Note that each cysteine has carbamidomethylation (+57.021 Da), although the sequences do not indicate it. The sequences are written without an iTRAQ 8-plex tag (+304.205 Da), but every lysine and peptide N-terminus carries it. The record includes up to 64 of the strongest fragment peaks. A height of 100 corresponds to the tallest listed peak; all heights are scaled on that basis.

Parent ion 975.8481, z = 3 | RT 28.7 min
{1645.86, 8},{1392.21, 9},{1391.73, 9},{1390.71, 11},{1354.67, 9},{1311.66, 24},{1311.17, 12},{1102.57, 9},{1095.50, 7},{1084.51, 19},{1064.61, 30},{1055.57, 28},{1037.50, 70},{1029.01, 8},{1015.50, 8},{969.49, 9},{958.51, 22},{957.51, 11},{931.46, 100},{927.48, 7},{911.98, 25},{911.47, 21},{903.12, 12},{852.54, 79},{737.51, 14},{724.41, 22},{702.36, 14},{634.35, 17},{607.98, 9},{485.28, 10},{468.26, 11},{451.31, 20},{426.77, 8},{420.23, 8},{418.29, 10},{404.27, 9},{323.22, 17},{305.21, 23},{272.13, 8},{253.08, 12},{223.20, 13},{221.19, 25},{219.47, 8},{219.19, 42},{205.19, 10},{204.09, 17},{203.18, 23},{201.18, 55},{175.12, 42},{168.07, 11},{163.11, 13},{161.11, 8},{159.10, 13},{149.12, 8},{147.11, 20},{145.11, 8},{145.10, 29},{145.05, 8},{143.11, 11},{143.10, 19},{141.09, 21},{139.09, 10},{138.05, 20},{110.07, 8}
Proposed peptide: KDPDARDEYATPYAPAAPVNR, probability 90%
Elemental formula: C115[13C]14H201N35[15N]2O40
Calculated mass: 2924.5242 Da
Mass error: -0.6 ppm
Explained intensity: 38%
Cleavages seen: 9 of 20
From protein: Uncharacterized protein (C7M84_008627, A0A3R7MCN4)
Neutral mass: 2924.522 Da
Order taken from the database: P3-D4, A5-E8, Y9-T11, Y13-A14, P15-A17, P18-N20
Matched peaks:
- y(1), 175.12
- y(2)-NH3, 272.13
- b(2)^2, 426.77
- y(4)-NH3, 468.26
- y(4), 485.28
- y(7), 724.41
- b(1), 737.51
- b(2), 852.54
- b(11)-NH3^2, 927.48
- y(17)^2, 931.46
- y(9), 958.51
- y(19)^2, 1037.50
- y(10), 1055.57
- b(4), 1064.61
- y(13), 1390.71

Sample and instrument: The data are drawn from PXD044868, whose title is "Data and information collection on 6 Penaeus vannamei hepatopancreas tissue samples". The specimen is from Penaeus vannamei. Proteins were cut into peptides with trypsin. The mass spectrometer used for acquisition was Q Exactive HF.